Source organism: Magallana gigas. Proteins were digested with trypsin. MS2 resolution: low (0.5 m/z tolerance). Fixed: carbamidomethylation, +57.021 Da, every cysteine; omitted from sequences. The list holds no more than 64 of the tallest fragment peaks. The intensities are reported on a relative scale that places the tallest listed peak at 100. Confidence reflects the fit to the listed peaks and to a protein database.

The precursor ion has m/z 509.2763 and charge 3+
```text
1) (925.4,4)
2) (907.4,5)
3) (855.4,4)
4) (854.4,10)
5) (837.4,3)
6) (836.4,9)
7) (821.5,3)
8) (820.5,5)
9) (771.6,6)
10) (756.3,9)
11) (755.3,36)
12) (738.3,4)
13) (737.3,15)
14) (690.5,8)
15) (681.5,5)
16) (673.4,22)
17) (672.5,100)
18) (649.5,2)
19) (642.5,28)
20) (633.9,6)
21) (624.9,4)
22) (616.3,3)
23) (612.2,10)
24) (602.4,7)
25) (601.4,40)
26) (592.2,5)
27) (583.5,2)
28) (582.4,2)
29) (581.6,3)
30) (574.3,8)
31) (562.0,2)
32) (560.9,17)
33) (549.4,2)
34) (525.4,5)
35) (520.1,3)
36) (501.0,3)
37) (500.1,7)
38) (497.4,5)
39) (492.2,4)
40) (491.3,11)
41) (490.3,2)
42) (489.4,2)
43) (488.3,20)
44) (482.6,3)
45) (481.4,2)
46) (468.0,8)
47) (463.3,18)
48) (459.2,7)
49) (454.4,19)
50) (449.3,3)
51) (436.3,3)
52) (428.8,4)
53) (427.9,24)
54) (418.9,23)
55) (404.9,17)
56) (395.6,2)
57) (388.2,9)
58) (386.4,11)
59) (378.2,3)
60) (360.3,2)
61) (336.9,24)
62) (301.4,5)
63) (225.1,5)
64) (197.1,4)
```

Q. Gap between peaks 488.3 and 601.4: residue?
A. The residue matching the gap of 113.1 is leucine or isoleucine (L/I), residue mass 113.1.

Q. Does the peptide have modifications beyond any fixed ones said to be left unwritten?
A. No modifications to list.

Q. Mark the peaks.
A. 488.3 y4, 601.4 y5, 672.5 y6, 336.9 y6++, 771.6 y7, 386.4 y7++, 468.0 y8++, 525.4 y9++, 560.9 y10++, 642.5 y11++, 592.2 b5, 755.3 b6, 854.4 b7, 427.9 b7++, 925.4 b8, 463.3 b8++, 690.5 b12++, 225.1 b2-H2O, 388.2 b3-H2O, 574.3 b5-H2O, 737.3 b6-H2O, 836.4 b7-H2O, 418.9 b7-H2O++, 907.4 b8-H2O, 454.4 b8-H2O++, 489.4 y4 13C, 602.4 y5 13C, 673.4 y6 13C, 738.3 b6-H2O 13C, 756.3 b6 13C, 837.4 b7-H2O 13C, 855.4 b7 13C

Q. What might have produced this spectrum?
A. {"ELYADYVALDLLK": "high, 99%"}